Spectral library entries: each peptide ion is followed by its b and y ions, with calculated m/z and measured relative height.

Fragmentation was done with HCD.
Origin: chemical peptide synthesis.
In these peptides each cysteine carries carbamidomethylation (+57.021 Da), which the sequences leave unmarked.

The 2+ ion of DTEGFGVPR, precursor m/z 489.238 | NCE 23
175.119 (7) y1
217.082 (31) b2
272.172 (55) y2
346.124 (12) b3
371.240 (8) y3
381.201 (8) y7++
403.146 (17) b4
428.262 (84) y4
431.725 (5) y8++
550.214 (14) b5
575.330 (33) y5
607.236 (4) b6
632.352 (100) y6
706.304 (8) b7
761.394 (56) y7

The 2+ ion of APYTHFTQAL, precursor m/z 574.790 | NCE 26
132.102 (41) y1
169.097 (16) b2
203.139 (52) y2
331.198 (8) y3
332.160 (4) b3
359.171 (2) b6++
409.695 (5) b7++
432.245 (3) y4
473.725 (100) b8++
509.243 (56) b9++
539.272 (37) y9++
570.267 (10) b5
579.314 (3) y5
716.373 (4) y6
717.336 (16) b6
817.420 (8) y7
818.383 (26) b7
946.442 (62) b8
980.484 (26) y8
1017.479 (47) b9
1077.536 (6) y9

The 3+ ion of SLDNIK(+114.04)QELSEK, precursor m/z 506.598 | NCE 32
147.113 (37) y1
201.123 (58) b2
238.639 (1) y4++
276.155 (19) y2
316.150 (15) b3
363.187 (73) y3
393.211 (3) b6++
430.193 (22) b4
476.271 (55) y4
488.259 (35) y7++
543.277 (19) b5
544.801 (41) y8++
578.304 (6) b9++
601.822 (8) y9++
605.314 (68) y5
621.820 (3) b10++
659.336 (27) y10++
715.878 (2) y11++
733.373 (100) y6
785.415 (5) b6
975.511 (58) y7
1042.516 (2) b8
1088.595 (10) y8

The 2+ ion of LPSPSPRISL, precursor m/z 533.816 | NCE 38
132.102 (3) y1
211.144 (19) b2
219.134 (3) y2
293.190 (2) y5++
298.176 (7) b3
385.232 (44) y7++
428.748 (4) y8++
477.274 (6) y9++
488.319 (3) y4
585.372 (40) y5
672.404 (25) y6
769.457 (100) y7
856.489 (62) y8
953.541 (16) y9

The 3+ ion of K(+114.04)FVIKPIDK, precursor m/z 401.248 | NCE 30
147.113 (18) y1
236.642 (33) y4++
262.140 (31) y2
300.689 (6) y5++
357.231 (8) y6++
375.224 (12) y3
390.214 (4) b2
406.766 (11) y7++
472.277 (100) y4
480.300 (17) y8++
489.282 (7) b3
600.372 (24) y5
602.366 (3) b4
713.456 (19) y6
812.524 (15) y7
959.592 (9) y8

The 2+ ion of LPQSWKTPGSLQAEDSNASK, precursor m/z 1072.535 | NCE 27
147.113 (3) y1
211.144 (6) b2
234.145 (5) y2
305.182 (5) y3
339.203 (5) b3
419.225 (5) y4
426.235 (11) b4
506.257 (23) y5
612.314 (13) b5
621.284 (15) y6
652.310 (2) y13++
702.834 (3) y14++
740.409 (29) b6
750.326 (9) y7
821.364 (12) y8
841.457 (42) b7
859.921 (6) y16++
903.437 (9) y17++
920.447 (5) b17++
949.422 (8) y9
955.966 (9) b18++
967.466 (10) y18++
999.482 (6) b19++
1015.993 (34) y19++
1062.506 (7) y10
1082.563 (4) b10
1149.538 (3) y11
1195.647 (5) b11
1206.560 (7) y12
1303.612 (100) y13
1323.706 (8) b12
1394.743 (4) b13
1404.660 (42) y14
1523.785 (6) b14
1532.755 (22) y15
1638.812 (8) b15
1718.834 (4) y16
1805.866 (5) y17
1910.924 (2) b18
1933.925 (2) y18

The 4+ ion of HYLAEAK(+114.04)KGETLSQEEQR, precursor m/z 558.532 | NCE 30
175.119 (11) y1
301.130 (38) b2
303.178 (23) y2
388.680 (10) y6++
414.214 (21) b3
432.220 (41) y3
485.251 (21) b4
514.935 (10) b13+++
561.263 (100) y4
614.293 (17) b5
621.317 (15) b10++
644.332 (5) y16+++
671.841 (35) b11++
685.330 (9) b6
689.321 (55) y5
728.383 (31) b12++
771.899 (13) b13++
776.353 (67) y6
927.468 (8) b7

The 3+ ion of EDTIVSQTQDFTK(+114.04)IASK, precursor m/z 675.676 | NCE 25
147.113 (5) y1
234.145 (7) y2
245.077 (11) b2
305.182 (12) y3
346.124 (12) b3
418.266 (7) y4
459.209 (4) b4
512.277 (2) y8++
558.277 (4) b5
576.306 (2) y9++
626.830 (14) y10++
660.404 (5) y5
690.859 (7) y11++
734.376 (93) y12++
761.452 (9) y6
783.910 (100) y13++
840.452 (17) y14++
874.415 (2) b8
890.976 (15) y15++
908.520 (9) y7
948.489 (5) y16++
1023.547 (13) y8
1151.605 (8) y9
1252.653 (11) y10

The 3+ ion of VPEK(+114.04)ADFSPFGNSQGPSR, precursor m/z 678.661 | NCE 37
175.119 (11) y1
197.128 (8) b2
262.151 (2) y2
316.162 (1) y6++
326.171 (3) b3
359.204 (11) y3
416.225 (42) y4
451.224 (2) b7++
475.228 (2) y9++
523.754 (11) y10++
543.267 (2) b9++
544.284 (17) y5
567.270 (1) y11++
568.309 (5) b4
631.316 (31) y6
639.346 (4) b5
645.312 (1) b11++
745.359 (27) y7
754.373 (7) b6
802.380 (100) y8
901.441 (5) b7
949.449 (52) y9
988.473 (12) b8
1046.501 (39) y10
1133.533 (4) y11
1232.595 (1) b10
1395.629 (1) y13
1466.666 (1) y14

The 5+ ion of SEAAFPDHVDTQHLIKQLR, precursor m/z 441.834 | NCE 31
175.119 (15) y1
217.082 (68) b2
272.682 (1) y4++
288.119 (13) b3
288.203 (9) y2
329.224 (2) y5++
359.156 (3) b4
385.766 (10) y6++
416.262 (17) y3
454.295 (25) y7++
479.213 (1) b13+++
496.620 (50) y12+++
518.325 (2) y8++
534.962 (19) y13+++
544.357 (44) y4
567.313 (100) y14+++
568.849 (20) y9++
616.336 (26) y15+++
626.362 (34) y10++
657.441 (69) y5
675.896 (39) y11++
718.315 (2) b13++
744.426 (33) y12++
770.525 (35) y6
801.939 (20) y13++
850.466 (19) y14++
907.584 (13) y7
1035.642 (2) y8
1136.690 (4) y9
1251.717 (7) y10
1350.785 (3) y11

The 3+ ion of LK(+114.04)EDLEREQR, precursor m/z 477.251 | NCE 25
175.119 (1) y1
294.664 (3) y4++
303.178 (4) y2
356.229 (7) b2
415.728 (28) y6++
432.220 (1) y3
473.241 (11) y7++
485.272 (3) b3
537.762 (100) y8++
564.288 (3) b8++
600.299 (8) b4
628.318 (2) b9++
658.831 (68) y9++

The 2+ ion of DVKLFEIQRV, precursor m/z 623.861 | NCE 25
118.086 (50) y1
215.103 (25) b2
274.187 (25) y2
343.198 (50) b3
402.246 (25) y3
456.282 (100) b4
515.330 (50) y4
644.373 (50) y5
791.441 (50) y6

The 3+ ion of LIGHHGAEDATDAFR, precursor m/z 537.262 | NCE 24
175.119 (2) y1
227.175 (11) b2
305.153 (4) y5++
322.187 (2) y2
340.672 (3) y6++
343.690 (4) b7++
393.224 (8) y3
408.212 (11) b8++
465.725 (20) b9++
501.244 (23) b10++
508.251 (17) y4
551.767 (7) b11++
558.315 (1) b5
595.265 (12) y11++
609.299 (24) y5
644.799 (2) b13++
663.795 (2) y12++
680.336 (8) y6
686.373 (2) b7
692.305 (100) y13++
718.334 (30) b14++
748.847 (24) y14++
795.363 (10) y7
815.416 (2) b8
924.406 (3) y8
930.443 (3) b9
1001.480 (3) b10
1052.464 (5) y10
1189.523 (4) y11